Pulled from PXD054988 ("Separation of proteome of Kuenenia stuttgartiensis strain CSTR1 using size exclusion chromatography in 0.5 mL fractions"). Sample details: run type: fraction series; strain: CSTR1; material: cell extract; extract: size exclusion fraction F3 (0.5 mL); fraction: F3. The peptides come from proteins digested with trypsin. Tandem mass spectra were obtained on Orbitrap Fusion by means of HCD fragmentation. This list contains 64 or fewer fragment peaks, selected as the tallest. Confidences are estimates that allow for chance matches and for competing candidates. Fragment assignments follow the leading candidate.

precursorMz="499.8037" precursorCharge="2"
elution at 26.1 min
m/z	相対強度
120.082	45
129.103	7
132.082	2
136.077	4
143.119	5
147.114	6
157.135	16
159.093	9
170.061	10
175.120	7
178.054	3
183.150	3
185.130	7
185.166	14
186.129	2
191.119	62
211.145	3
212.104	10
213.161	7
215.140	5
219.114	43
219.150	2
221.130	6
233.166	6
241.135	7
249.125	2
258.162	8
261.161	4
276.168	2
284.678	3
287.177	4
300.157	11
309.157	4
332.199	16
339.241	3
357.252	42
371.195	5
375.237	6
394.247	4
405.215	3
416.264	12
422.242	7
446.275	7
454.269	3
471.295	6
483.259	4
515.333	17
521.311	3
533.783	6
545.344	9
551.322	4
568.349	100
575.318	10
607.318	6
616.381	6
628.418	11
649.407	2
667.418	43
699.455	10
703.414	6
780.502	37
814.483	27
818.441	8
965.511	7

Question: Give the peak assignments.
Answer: 147.114 = y1 +K, 357.252 = y3 +PL, 471.295 = y4 +N, 568.349 = y5 +P, 284.678 = y5++, 667.418 = y6 +V, 780.502 = y7 +I, 219.114 = b2 +AF, 332.199 = b3 +I, 129.103 = y1-H2O, 339.241 = y3-H2O, 454.269 = y4-NH3, 551.322 = y5-NH3, 276.168 = y5-NH3++, 191.119 = a2, 183.150 = int. PL-CO, 185.166 = int. IV-CO, 211.145 = int. PL, 212.104 = int. PN, 213.161 = int. IV, 233.166 = int. FI-CO, 261.161 = int. FI, 309.157 = int. PNP, 422.242 = int. PNPL, 120.082 = imm(F)

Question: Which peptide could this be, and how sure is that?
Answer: AFIVPNPLK, secure

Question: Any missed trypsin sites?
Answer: No, none.

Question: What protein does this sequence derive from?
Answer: Multifunctional fusion protein (secF, A0A6G7GKN5, Kuenenia stuttgartiensis), residues 950 to 958; it is shared, with other genes numbering 1.

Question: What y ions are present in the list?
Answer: y1, y3, y4, y5, y6 and y7.

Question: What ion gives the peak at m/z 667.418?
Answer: The signal at m/z 667.418 is annotated y6: the last 6 residues (VPNPLK), charge 1+.